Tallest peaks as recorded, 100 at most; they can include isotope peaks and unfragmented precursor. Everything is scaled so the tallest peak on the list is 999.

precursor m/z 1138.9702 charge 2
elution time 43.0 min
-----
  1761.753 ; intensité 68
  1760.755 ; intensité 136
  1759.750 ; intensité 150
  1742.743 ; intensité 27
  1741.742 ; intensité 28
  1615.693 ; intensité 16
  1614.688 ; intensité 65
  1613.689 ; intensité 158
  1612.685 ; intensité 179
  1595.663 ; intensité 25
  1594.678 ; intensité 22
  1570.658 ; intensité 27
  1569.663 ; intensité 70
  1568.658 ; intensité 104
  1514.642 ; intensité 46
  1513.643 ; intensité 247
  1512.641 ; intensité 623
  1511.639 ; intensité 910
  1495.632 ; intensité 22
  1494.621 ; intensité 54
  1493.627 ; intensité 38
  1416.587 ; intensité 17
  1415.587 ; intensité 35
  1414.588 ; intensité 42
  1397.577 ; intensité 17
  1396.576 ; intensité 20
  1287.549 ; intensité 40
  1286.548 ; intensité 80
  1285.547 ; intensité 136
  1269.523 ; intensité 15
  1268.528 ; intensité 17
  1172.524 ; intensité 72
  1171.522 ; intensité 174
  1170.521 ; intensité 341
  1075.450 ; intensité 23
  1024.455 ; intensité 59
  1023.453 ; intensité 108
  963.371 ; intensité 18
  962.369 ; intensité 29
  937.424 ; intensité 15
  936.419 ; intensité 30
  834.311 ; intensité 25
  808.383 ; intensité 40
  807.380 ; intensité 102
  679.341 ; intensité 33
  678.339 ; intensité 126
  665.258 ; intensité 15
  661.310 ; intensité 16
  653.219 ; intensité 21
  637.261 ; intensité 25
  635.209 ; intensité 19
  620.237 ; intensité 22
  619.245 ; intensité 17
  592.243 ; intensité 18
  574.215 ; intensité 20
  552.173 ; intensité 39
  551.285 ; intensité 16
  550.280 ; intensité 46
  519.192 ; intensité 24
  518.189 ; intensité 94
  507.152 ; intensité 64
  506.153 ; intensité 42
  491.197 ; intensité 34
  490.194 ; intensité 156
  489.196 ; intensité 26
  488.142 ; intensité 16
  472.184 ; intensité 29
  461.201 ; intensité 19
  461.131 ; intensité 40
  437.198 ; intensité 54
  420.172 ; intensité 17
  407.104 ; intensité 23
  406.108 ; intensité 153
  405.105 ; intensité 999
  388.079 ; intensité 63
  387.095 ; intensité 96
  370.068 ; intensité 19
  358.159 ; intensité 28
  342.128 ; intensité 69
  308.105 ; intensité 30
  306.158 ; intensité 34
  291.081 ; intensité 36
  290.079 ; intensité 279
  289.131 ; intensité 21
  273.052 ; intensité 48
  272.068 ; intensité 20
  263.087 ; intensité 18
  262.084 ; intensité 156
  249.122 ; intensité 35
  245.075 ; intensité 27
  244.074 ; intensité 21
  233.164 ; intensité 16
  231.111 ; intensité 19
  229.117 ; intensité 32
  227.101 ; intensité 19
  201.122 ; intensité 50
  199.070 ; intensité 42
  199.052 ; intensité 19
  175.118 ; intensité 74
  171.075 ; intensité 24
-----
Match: C(+57.02)EDIFTPEDFSEEQLMMR
Estimated confidence: near certain, 99%
Mods: carbamidomethylation on C1; Elemental formula: C96H145N23O35S3; Cleavages seen: 16 of 17; Protein match: Acyl-CoA dehydrogenase domain protein (Fjoh_4756, A5FAM0); Position in protein: 22-39; Residues the ladder does not order: C1-E2
Annotation:
mz,ion
175.118,y1
201.122,internal-DI-28
227.101,internal-PE
229.117,internal-DI
231.111,internal-FT-18
245.075,internal-ED
249.122,internal-FT
262.084,a2
263.087,internal-MM
272.068,b2-18
289.131,y2-17
290.079,b2
291.081,b2 M+1
306.158,y2
342.128,internal-PED
358.159,internal-EDI
387.095,b3-18
405.105,b3
406.108,b3 M+1
420.172,y3-17
437.198,y3
489.196,internal-PEDF
490.194,a4
491.197,a4 M+1
518.189,b4
519.192,b4 M+1
550.280,y4
551.285,y4 M+1
637.261,a5
661.310,y5-17
665.258,b5
678.339,y5
679.341,y5 M+1
807.380,y6
808.383,y6 M+1
936.419,y7
937.424,y7 M+1
1023.453,y8
1024.455,y8 M+1
1170.521,y9
1171.522,y9 M+1
1172.524,y9 M+2
1268.528,y10-17
1269.523,y10-17 M+1
1285.547,y10
1286.548,y10 M+1
1287.549,y10 M+2
1396.576,y11-18
1397.577,y11-18 M+1
1414.588,y11
1415.587,y11 M+1
1416.587,y11 M+2
1493.627,y12-18
1494.621,y12-17
1495.632,y12-17 M+1
1511.639,y12
1512.641,y12 M+1
1513.643,y12 M+2
1514.642,y12 M+3
1594.678,y13-18
1595.663,y13-17
1612.685,y13
1613.689,y13 M+1
1614.688,y13 M+2
1615.693,y13 M+3
1741.742,y14-18
1742.743,y14-18 M+1
1759.750,y14
1760.755,y14 M+1
1761.753,y14 M+2

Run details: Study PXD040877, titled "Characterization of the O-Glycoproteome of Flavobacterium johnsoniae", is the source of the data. The analysed material came from Flavobacterium johnsoniae UW101. Sample details: strain: UW101; material: soluble fraction; extract: SDS-PAGE gel bands, trypsin digest. Proteins were subjected to digestion with trypsin. Data were collected on Orbitrap Fusion Lumos.